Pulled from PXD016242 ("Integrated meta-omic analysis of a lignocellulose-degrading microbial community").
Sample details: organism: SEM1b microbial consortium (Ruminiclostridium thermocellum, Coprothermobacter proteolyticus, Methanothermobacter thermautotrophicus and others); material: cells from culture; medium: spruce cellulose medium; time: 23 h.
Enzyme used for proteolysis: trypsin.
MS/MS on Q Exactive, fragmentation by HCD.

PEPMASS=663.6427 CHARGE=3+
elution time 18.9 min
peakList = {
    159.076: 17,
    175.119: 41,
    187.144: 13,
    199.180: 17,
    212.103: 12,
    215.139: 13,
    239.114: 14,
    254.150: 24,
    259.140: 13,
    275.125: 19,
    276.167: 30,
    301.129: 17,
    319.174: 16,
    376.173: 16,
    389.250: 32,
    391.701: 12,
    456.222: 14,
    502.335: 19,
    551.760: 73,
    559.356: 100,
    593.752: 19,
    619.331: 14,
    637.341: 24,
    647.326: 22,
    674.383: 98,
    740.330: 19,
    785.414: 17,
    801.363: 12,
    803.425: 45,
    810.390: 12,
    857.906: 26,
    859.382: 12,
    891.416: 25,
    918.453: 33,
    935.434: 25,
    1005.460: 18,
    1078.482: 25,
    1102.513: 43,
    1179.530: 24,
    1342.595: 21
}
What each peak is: {"175.119": "y1 +R", "276.167": "y2 +T", "389.250": "y3 +I", "502.335": "y4 +L", "559.356": "y5 +G", "674.383": "y6 +N(deam)", "803.425": "y7 +E", "918.453": "y8 +D", "1078.482": "y9 +C(cam)", "1179.530": "y10 +T", "1342.595": "y11 +Y", "740.330": "y12 2+ +H", "859.382": "y14 2+ +TH", "159.076": "b2 +GT", "647.326": "b6", "810.390": "b7 +Y", "456.222": "b8 2+ +T", "593.752": "b10 2+ +C(cam)D", "259.140": "y2-NH3", "785.414": "y7-H2O", "254.150": "b3-H2O", "619.331": "a6", "187.144": "internal-TL-CO", "215.139": "internal-TL", "239.114": "internal-TH", "275.125": "internal-HH", "301.129": "internal-HY", "376.173": "internal-THH"}
Leading candidate: GTLTHHYTC(cam)DEN(deam)GLITR (0.99)
Calculated mass: 1987.9058 Da
Precursor mass error: +0.2 ppm
Explained intensity: 71%
Cleavages seen: 14 of 16
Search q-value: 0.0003
Source protein: Ni/Fe hydrogenase subunit alpha (DNK57_05510, A0A842YQQ1)
Organism: Methanothermobacter thermautotrophicus
Measured neutral mass: 1987.906 Da
Order not fixed by the main ion series: G1-T2, T4-H5